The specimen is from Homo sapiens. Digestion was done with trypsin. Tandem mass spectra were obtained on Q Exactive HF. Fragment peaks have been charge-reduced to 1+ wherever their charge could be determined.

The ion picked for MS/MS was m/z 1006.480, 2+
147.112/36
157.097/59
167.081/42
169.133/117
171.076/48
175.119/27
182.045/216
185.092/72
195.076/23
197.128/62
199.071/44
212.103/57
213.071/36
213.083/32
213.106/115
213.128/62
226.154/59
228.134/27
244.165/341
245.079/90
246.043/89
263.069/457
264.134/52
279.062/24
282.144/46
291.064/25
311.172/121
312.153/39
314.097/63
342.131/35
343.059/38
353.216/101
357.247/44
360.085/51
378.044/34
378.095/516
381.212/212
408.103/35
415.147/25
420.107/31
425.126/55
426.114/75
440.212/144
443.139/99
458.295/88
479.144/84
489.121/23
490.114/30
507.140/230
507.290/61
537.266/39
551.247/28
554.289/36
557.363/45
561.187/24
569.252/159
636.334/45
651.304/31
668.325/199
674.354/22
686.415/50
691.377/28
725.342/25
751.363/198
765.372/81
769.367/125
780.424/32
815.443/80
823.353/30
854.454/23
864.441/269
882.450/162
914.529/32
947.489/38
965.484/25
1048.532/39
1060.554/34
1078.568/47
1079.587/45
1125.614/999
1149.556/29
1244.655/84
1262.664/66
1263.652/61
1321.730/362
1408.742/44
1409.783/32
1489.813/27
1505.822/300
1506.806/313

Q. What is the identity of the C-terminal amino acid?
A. Lysine, symbol K.

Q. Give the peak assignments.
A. 147.112 y1 +K, 244.165 y2 +P, 357.247 y3 +L, 458.295 y4 +T, 557.363 y5 +V, 686.415 y6 +E, 815.443 y7 +E, 1125.614 y10 +PNV, 1321.730 y12 +PV, 1505.822 y14 +PS, 263.069 b2 +DM(ox), 378.095 b3 +D, 507.140 b4 +E, 226.154 y2-H2O, 199.071 b2-CH4SO, 314.097 b3-CH4SO, 360.085 b3-H2O, 443.139 b4-CH4SO, 489.121 b4-H2O, 479.144 a4, 157.097 internal-PS-CO, 167.081 internal-PS-H2O, 169.133 internal-PV-CO, 185.092 internal-PS, 197.128 internal-PV, 212.103 internal-PN, 264.134 internal-PSP-H2O, 282.144 internal-PSP, 311.172 internal-VPN, 342.131 internal-DEP, 381.212 internal-PSPV, 440.212 internal-PNVE, 507.290 internal-PVPNV, 569.252 internal-PNVEE, 636.334 internal-PVPNVE, 668.325 internal-PNVEEV

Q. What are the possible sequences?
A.
1) DM(ox)DEPSPVPNVEEVTLPK (99%)

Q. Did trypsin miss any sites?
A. None.